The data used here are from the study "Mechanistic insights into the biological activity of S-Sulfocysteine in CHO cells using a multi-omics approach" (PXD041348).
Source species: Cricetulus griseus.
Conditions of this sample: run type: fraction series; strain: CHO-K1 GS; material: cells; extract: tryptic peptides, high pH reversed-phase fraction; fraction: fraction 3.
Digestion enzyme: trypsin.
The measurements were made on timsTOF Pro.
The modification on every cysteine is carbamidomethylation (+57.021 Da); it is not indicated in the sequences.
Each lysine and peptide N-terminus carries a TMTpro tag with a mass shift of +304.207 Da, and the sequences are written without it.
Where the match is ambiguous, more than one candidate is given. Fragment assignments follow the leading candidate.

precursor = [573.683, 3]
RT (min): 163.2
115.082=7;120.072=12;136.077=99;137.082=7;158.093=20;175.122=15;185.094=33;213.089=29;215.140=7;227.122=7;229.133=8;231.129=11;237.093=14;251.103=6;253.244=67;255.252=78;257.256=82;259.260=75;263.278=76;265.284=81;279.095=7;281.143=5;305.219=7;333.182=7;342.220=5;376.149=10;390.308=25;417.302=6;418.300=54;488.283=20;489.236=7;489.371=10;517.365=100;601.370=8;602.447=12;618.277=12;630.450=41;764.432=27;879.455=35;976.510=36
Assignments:
Y immonium	136.08
Y immonium M+1	137.08
y(1)-NH3	158.09
y(1)	175.12
PD-CO internal	185.09
PD internal	213.09
y(2)-NH3	229.13
y(3)-NH3	342.22
PDY internal	376.15
a(1)	390.31
b(1)	418.30
y(4)	488.28
LPDY internal	489.24
a(2)	489.37
b(2)	517.37
y(5)	601.37
a(3)	602.45
PDYLE internal	618.28
b(3)	630.45
y(6)	764.43
y(7)	879.46
y(8)	976.51
Candidate peptides: {"IVILPDYLEIAR": "very strong"}
Mods: only the fixed ones
Chemical formula: C75[13C]7H136N16[15N]2O21
Precursor neutral mass: 1718.027 Da
Order taken from the database: E9-A11